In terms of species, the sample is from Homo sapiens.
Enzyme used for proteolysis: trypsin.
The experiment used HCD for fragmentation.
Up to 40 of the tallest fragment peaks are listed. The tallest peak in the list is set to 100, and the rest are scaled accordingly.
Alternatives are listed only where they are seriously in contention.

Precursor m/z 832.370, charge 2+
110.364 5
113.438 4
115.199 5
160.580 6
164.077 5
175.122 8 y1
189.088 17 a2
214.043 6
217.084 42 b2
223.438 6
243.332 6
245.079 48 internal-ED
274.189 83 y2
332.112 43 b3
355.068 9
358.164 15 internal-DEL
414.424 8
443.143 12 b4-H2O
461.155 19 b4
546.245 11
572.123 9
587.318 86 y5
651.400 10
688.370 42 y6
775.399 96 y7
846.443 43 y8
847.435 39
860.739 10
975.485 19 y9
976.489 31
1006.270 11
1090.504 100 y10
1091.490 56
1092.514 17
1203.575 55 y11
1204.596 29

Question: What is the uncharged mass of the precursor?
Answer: 1662.725 Da, the result of (m/z minus 1.00728) times 2.

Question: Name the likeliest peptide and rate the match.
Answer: SEDELDQ[+0.9840]ASTPTDVR
Chance of being right: 90%
Also possible: none

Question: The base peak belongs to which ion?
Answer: m/z 1090.504 is identified as y10, representing the last 10 residues (DQASTPTDVR), charge 1+.

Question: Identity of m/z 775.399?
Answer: It is y7 at m/z 775.399: the last 7 residues (STPTDVR), charge 1+.